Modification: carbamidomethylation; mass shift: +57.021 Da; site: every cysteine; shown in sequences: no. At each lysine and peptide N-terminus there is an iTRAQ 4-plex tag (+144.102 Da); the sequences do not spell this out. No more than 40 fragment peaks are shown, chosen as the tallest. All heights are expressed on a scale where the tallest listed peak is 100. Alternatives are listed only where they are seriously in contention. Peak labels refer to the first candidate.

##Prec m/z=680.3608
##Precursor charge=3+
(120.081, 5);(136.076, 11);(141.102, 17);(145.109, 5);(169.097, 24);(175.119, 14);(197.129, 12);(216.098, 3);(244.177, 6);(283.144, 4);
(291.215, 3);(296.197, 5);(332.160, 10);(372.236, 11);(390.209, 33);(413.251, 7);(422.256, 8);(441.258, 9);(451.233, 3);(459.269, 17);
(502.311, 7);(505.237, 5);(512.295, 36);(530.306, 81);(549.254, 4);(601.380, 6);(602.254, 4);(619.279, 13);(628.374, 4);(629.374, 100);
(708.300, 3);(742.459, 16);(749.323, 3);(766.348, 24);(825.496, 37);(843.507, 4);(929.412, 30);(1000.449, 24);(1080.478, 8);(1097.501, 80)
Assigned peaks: 175.119 -> y1; 390.209 -> y3; 505.237 -> y4; 619.279 -> y5; 766.348 -> y6; 929.412 -> y7; 1000.449 -> y8; 1097.501 -> y9; 549.254 -> y9^2; 244.177 -> b1; 372.236 -> b2; 459.269 -> b3; 530.306 -> b4; 629.374 -> b5; 742.459 -> b6; 843.507 -> b7; 602.254 -> y5-17; 749.323 -> y6-17; 1080.478 -> y9-17; 441.258 -> b3-18; 512.295 -> b4-18; 825.496 -> b7-18; 502.311 -> a4; 601.380 -> a5; 141.102 -> internal-PA-28; 169.097 -> internal-PA; 197.129 -> internal-VP; 216.098 -> internal-QS; 332.160 -> internal-PAY; 708.300 -> internal-PAYFND; 120.081 -> imm(F); 136.076 -> imm(Y); 145.109 -> whole tag
Leading candidate: VQSAVITVPAYFNDSQR
P(correct): 99%
PTMs: only the fixed ones
Formula: C88[13C]3H143N24[15N]O28
Monoisotopic mass: 2038.0605 Da
Mass error: +0.0 ppm
Backbone bonds with an ion: 15 of 16
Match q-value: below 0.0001

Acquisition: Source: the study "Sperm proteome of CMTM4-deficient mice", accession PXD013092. The sample was sourced from Mus musculus. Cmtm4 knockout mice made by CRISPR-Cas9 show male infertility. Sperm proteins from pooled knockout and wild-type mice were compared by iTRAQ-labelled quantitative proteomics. Sample conditions: material: sperm; itraq mix: Cmtm4 knockout and wild type. The digest was prepared with trypsin. Instrument used: Q Exactive.